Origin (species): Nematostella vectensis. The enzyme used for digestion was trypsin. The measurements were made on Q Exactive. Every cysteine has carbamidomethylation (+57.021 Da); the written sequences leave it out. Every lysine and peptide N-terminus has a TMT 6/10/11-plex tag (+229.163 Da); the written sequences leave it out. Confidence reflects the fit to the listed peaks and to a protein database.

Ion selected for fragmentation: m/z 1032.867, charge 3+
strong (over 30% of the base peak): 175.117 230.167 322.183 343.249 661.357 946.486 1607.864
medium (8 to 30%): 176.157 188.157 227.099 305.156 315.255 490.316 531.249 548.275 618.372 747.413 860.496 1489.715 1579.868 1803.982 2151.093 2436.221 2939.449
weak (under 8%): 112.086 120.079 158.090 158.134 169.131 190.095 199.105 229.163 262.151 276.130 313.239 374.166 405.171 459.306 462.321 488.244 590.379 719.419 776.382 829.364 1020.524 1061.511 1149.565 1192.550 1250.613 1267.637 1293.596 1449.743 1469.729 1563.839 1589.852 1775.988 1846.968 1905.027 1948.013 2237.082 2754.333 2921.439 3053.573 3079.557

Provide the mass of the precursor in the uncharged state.
From (m/z − 1.00728) × 3 we get 3095.579 Da.

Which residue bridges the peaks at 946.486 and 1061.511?
With a residue mass of 115.027, aspartate (D) matches the gap of 115.025.

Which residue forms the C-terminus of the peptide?
Arginine (R)

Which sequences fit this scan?
#1 LFQEICETKPVTMDGLDIPEFR (0.99)

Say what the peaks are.
immonium R-17: 112.086
immonium F: 120.079
y1-17: 158.090
y1: 175.117
internal PE-28: 199.105
internal PE: 227.099
tag ion: 230.167
internal FQ: 276.130
y2-17: 305.156
a1: 315.255
y2: 322.183
b1: 343.249
internal PEF: 374.166
internal FQE: 405.171
internal TK: 459.306
a2: 462.321
b2: 490.316
y4-17: 531.249
y4: 548.275
a3: 590.379
b3: 618.372
y5: 661.357
a4: 719.419
b4: 747.413
y6: 776.382
b5: 860.496
y8: 946.486
b6: 1020.524
y9: 1061.511
b7: 1149.565
y10: 1192.550
b8: 1250.613
y11: 1293.596
y13: 1489.715
a9: 1579.868
b9-18: 1589.852
b9: 1607.864
a11: 1775.988
b11: 1803.982
y14: 1846.968
b12: 1905.027
y15: 1948.013
b14: 2151.093
y17: 2237.082
b17: 2436.221
y21: 2754.333

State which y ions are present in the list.
y1, y2, y4, y5, y6, y8, y9, y10, y11, y13, y14, y15, y17 and y21.

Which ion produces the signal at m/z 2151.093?
m/z 2151.093 = b14; the first 14 residues (LFQEICETKPVTMD), charge 1+.

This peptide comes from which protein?
G domain-containing protein (NEMVEDRAFT_v1g198845, A7RLH3), residues 11 to 32.

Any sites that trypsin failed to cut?
Zero missed sites.